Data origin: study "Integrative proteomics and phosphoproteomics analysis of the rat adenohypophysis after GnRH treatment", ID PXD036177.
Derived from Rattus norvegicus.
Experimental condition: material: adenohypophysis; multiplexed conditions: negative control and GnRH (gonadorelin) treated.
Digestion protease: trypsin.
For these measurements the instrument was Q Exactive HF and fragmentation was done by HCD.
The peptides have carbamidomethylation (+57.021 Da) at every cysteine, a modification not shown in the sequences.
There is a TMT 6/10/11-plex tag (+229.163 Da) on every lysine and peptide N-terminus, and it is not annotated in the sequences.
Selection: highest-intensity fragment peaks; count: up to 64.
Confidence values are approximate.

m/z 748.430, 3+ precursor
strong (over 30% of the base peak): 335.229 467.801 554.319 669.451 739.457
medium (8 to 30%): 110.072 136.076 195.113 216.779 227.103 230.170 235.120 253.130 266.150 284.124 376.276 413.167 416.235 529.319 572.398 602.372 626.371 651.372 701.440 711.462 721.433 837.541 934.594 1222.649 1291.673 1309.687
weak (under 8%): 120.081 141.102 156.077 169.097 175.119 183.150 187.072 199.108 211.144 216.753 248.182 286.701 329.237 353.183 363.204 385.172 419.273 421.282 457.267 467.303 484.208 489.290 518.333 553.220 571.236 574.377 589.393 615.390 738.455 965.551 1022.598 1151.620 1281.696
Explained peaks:
mz,ion
376.276,y1 +K
572.398,y3 +PV
286.701,y3^2
669.451,y4 +P
335.229,y4^2
837.541,y6 +PA
419.273,y6^2
934.594,y7 +P
467.801,y7^2
416.235,b2 +AD
529.319,b3 +I
626.371,b4 +P
739.457,b5 +L
965.551,b7 +PE
1151.620,b9 +GE
1222.649,b10 +A
1309.687,b11 +S
1291.673,b11-H2O
711.462,a5
1281.696,a11
141.102,int(PA-CO)
169.097,int(PA)
183.150,int(IP-CO)
187.072,int(EG)
195.113,int(PP)
199.108,int(PE-CO)
211.144,int(IP)
227.103,int(PE)
266.150,int(PPA)
284.124,int(PEG)
353.183,int(ASPP)
363.204,int(PPAP)
385.172,int(EASP)
413.167,int(PEGE)
421.282,int(IPLP)
484.208,int(PEGEA)
571.236,int(PEGEAS)
230.170,intact tag
Shortlist:
1. ADIPLPEGEASPPAPPVK - 0.99
Elemental formula: C97[13C]8H169N21[15N]2O30; Monoisotopic mass: 2242.2615 Da; Neutral mass: 2242.268 Da